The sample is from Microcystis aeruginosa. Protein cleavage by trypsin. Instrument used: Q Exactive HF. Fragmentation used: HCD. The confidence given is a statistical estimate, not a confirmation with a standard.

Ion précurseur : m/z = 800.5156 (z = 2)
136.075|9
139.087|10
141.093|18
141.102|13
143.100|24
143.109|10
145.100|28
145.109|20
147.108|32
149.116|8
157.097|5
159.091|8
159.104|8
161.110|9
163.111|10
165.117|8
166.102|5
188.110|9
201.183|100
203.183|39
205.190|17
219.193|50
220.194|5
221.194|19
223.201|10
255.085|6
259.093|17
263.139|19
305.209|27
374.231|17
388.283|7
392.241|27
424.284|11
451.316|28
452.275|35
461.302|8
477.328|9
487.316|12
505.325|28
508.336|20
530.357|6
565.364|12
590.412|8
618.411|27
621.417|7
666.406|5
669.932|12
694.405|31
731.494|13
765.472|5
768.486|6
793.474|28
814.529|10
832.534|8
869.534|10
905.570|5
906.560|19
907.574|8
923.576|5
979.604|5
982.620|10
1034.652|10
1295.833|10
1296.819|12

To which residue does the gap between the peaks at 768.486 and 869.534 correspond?
They sit 101.048 apart, and that matches threonine (T) (residue mass 101.048).

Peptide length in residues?
It has 9 residues.

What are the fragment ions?
- 451.316: y_1 +K[iTRAQ8plex]
- 508.336: y_2 +G
- 621.417: y_3 +L
- 768.486: y_4 +F
- 869.534: y_5 +T
- 982.620: y_6 +L
- 392.241: b_1 +[iTRAQ8plex]-S
- 505.325: b_2 +L
- 618.411: b_3 +I
- 731.494: b_4 +L
- 832.534: b_5 +T
- 979.604: b_6 +F
- 487.316: b_2-H2O
- 814.529: b_5-H2O
- 477.328: a_2
- 590.412: a_3
- 305.209: tag ion

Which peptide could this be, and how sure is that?
[iTRAQ8plex]-SLILTFLGK[iTRAQ8plex]
Probability: 99%
Alternatives: none close